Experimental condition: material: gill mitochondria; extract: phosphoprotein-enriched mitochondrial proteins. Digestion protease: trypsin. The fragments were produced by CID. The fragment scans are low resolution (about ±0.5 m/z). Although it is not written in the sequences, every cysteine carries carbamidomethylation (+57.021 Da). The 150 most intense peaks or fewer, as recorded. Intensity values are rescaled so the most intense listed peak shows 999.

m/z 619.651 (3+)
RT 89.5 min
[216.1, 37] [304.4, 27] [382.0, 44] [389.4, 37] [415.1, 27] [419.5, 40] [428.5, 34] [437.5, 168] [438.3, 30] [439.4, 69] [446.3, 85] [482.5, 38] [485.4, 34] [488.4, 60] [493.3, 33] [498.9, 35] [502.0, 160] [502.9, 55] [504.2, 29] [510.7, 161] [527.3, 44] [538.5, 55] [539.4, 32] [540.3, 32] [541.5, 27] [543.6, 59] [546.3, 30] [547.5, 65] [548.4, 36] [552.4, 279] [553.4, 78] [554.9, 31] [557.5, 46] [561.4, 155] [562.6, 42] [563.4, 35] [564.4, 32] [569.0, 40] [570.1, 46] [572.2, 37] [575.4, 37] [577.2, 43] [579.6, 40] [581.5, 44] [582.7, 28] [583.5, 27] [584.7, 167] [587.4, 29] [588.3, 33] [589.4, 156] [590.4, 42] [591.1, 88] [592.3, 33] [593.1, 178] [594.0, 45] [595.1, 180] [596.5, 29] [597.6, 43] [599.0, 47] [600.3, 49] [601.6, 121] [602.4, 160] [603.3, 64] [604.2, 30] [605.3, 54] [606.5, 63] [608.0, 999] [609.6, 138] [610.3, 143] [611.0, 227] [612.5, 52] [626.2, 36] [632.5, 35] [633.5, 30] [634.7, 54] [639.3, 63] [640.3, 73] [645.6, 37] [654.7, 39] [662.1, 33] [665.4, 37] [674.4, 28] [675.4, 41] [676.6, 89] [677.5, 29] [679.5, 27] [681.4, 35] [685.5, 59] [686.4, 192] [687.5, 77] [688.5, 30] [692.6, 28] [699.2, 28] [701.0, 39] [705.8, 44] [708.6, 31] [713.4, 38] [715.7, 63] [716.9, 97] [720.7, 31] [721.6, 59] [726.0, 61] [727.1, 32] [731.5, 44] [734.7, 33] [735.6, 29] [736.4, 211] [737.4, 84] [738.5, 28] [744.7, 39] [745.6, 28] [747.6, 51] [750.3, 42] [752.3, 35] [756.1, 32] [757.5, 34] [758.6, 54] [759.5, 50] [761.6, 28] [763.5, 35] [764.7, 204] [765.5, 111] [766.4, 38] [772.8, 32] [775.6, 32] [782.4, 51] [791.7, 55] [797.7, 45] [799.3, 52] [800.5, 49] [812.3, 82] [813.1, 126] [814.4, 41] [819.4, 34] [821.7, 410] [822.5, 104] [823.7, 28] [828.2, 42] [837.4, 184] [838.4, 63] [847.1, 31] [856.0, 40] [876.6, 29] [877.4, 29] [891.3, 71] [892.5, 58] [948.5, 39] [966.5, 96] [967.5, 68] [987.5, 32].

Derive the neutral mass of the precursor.
1855.931 Da = 3 × (m/z − 1.00728).

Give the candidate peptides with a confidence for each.
NTIRDYQETFTVIEK
Confidence: confident

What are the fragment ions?
216.1 b2
437.5 b7-H2O^2
446.3 b7^2
488.4 y4
502.0 b8-H2O^2
510.7 b8^2
552.4 b9-H2O^2
561.4 b9^2
589.4 y5
590.4 y5 M+1
600.3 b5
676.6 b11-H2O^2
736.4 y6
737.4 y6 M+1
763.5 b6
764.7 y12^2
821.7 y13^2
837.4 y7
838.4 y7 M+1
966.5 y8
967.5 y8 M+1

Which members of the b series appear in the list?
b2, b5, b6, b7, b8 and b9.

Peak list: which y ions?
y4, y5, y6, y7, y8, y12 and y13.

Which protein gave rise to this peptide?
Delta(3,5)-Delta(2,4)-dienoyl-CoA isomerase, mitochondrial (A0A8W8HWJ5), residues 135 to 149.